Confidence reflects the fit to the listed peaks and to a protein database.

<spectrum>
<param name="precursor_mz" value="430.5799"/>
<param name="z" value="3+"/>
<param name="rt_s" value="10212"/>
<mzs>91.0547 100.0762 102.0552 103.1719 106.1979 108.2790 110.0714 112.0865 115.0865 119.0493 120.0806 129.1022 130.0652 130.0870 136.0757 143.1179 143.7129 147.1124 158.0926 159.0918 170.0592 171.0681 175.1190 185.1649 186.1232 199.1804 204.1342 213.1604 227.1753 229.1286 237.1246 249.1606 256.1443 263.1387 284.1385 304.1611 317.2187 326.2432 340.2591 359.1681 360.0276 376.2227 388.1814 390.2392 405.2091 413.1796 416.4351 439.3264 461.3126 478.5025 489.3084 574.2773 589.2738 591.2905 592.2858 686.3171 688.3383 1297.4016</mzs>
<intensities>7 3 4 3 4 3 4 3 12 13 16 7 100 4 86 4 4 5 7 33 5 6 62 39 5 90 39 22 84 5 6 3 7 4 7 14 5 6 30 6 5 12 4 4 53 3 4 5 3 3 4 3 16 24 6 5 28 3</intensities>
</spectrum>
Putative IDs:
  LLIVYPWTQ[Deamidated]R 99%
PTMs: deamidation on Q9 | Intensity explained: 66% | Observed mass: 1288.718 Da
Peak identities:
112.0865	Imm-R-17
136.0757	Imm-Y
158.0926	y1-17
159.0918	Imm-W
175.1190	y1
185.1649	internal-IV-28
199.1804	a2
213.1604	internal-IV
227.1753	b2
256.1443	internal-PW-28
263.1387	internal-VY
284.1385	internal-PW
304.1611	y2
326.2432	internal-LIV
340.2591	b3
376.2227	internal-IVY
388.1814	y3-17
405.2091	y3
439.3264	b4
489.3084	internal-LIVY
591.2905	y4
688.3383	y5

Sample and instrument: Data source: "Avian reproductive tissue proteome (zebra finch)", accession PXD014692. The specimen is from Taeniopygia guttata. Recorded for this sample: run type: fraction series; extract: RIPA buffer protein extract, SDS-PAGE in-gel tryptic digest. Proteins were cut into peptides with trypsin. Note that the data were acquired on Q Exactive with HCD fragmentation.